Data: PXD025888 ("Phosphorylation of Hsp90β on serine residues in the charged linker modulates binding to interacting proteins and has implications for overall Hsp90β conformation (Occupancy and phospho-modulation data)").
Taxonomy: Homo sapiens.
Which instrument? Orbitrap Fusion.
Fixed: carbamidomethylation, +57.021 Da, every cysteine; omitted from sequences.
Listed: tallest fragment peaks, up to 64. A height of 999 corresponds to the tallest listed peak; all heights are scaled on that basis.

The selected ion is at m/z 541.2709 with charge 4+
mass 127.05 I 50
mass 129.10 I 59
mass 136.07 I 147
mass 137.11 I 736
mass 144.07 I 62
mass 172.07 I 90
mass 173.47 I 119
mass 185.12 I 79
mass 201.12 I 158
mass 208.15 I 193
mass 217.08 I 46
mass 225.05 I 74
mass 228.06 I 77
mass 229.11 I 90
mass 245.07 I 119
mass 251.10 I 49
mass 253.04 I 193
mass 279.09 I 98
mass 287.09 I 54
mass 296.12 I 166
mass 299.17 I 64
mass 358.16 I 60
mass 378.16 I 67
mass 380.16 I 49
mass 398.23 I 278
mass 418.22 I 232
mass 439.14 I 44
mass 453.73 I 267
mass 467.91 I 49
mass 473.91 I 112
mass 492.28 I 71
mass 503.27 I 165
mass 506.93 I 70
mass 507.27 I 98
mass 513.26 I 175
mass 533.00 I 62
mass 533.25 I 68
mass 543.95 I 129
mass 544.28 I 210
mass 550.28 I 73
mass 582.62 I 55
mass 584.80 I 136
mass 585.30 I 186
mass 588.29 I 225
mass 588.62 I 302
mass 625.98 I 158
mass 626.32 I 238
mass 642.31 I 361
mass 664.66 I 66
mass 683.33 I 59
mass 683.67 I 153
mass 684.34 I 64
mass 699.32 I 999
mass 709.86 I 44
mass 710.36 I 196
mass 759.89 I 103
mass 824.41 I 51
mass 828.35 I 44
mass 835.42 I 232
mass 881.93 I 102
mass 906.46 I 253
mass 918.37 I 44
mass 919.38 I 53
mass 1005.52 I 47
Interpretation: NGDLDEVK[Label:13C(6)15N(2)]DYVAK[Label:13C(6)15N(2)]GEDVNR[Label:13C(6)15N(4)]
Assignment confidence: secure
Calculated mass: 2161.0498 Da; Precursor error: +2.2 ppm; Bond coverage: 17 of 18; Source protein: Myotrophin (MTPN, P58546); Position in protein: 12-30; Species: Homo sapiens; Neutral mass: 2161.054 Da; Residues whose order the peaks leave open: K8-D9
What each peak is: [(136.07, "Y immonium"), (144.07, "a2"), (172.07, "b2"), (185.12, "y1"), (201.12, "int(DL-CO)"), (208.15, "int(AK[Label:13C(6)15N(2)])"), (217.08, "int(DE-CO)"), (229.11, "int(DL)"), (245.07, "int(DE)"), (251.10, "int(DY-CO)"), (279.09, "int(DY)"), (287.09, "b3"), (299.17, "y2"), (358.16, "int(LDE)"), (378.16, "int(DYV)"), (398.23, "y3"), (418.22, "y7(2+)"), (453.73, "y8(2+)"), (473.91, "y12(3+)"), (503.27, "y9(2+)"), (506.93, "y13(3+)"), (507.27, "y13(3+) isotope"), (513.26, "y4"), (584.80, "y10(2+)"), (585.30, "y10(2+) isotope"), (588.29, "y15(3+)"), (588.62, "y15(3+) isotope"), (625.98, "y16(3+)"), (626.32, "y16(3+) isotope"), (642.31, "y5"), (683.33, "y18(3+)"), (699.32, "y6"), (710.36, "y12(2+)"), (759.89, "y13(2+)"), (824.41, "y14(2+)"), (835.42, "y7"), (881.93, "y15(2+)"), (906.46, "y8"), (1005.52, "y9")]